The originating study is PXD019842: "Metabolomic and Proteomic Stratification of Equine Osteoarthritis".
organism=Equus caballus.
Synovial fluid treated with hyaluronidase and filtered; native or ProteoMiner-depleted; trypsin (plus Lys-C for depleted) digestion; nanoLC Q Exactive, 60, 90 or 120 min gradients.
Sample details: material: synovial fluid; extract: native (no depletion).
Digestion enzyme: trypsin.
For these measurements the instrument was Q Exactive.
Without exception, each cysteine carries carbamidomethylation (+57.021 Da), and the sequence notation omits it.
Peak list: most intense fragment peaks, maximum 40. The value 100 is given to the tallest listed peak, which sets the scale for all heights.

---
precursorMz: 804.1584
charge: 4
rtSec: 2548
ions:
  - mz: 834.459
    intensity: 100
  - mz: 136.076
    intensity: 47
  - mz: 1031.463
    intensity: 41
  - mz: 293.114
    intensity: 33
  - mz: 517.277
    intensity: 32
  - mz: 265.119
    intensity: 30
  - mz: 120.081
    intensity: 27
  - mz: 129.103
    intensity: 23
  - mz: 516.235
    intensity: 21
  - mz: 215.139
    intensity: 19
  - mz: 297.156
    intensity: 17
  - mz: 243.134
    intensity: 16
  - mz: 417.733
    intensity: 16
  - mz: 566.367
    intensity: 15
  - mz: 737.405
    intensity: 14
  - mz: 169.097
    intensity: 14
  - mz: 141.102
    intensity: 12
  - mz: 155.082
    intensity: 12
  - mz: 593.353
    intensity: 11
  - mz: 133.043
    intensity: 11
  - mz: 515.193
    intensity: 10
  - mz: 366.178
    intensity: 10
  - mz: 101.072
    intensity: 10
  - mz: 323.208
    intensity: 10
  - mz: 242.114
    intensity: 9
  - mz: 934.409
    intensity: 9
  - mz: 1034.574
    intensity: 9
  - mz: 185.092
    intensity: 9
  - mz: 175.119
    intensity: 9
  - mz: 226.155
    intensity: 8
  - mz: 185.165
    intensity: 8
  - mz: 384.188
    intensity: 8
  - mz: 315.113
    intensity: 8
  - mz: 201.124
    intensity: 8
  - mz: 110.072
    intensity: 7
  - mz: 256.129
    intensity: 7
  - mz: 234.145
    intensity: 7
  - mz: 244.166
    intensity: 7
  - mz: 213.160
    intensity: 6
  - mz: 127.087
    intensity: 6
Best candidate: YEIENCLANKVDLSFSPAQSLPGSPAHLR
Assignment confidence: 0.60
Close rivals: other, 0.40
Observed mass: 3212.604 Da
Ion assignments: 101.07 immonium Q | 110.07 immonium H | 120.08 immonium F | 127.09 internal PG-CO | 133.04 immonium C(cam) | 136.08 immonium Y | 141.10 internal PA-CO | 155.08 internal PG | 169.10 internal PA | 175.12 y1 | 185.09 internal SP | 201.12 internal LS | 215.14 internal EI-CO | 242.11 internal PGS | 243.13 internal EI | 256.13 internal SPA | 265.12 a2 | 293.11 b2 | 297.16 internal PAQ | 384.19 internal SPAQ | 417.73 y8++ | 593.35 y5 | 737.41 y7 | 834.46 y8 | 1034.57 y10